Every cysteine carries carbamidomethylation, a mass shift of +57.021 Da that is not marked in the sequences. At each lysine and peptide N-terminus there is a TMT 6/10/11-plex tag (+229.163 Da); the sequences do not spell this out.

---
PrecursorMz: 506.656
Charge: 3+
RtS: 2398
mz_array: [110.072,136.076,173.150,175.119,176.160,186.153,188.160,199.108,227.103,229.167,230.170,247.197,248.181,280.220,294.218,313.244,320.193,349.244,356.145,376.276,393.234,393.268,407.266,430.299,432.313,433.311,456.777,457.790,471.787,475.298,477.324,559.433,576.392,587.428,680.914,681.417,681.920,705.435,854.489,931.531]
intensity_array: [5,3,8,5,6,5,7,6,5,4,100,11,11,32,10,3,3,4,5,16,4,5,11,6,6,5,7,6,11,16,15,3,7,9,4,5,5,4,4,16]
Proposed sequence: KPEEVTK (99%)
Mods: only the fixed ones
Precursor neutral mass: 1516.946 Da
Order not fixed by the main ion series: P2-E3
Peaks accounted for: 230.170: intact tag | 294.218: b1^2+ | 356.145: int PEE | 376.276: y1 | 407.266: b3^2+ | 471.787: b4^2+ | 477.324: y2 | 559.433: a1 | 576.392: y3 | 587.428: b1 | 705.435: y4 | 931.531: y6

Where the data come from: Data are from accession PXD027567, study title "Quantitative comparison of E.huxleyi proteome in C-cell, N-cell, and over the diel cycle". Sample: Emiliania huxleyi. enzyme=trypsin. Mass spectrometer Q Exactive HF, fragmentation HCD.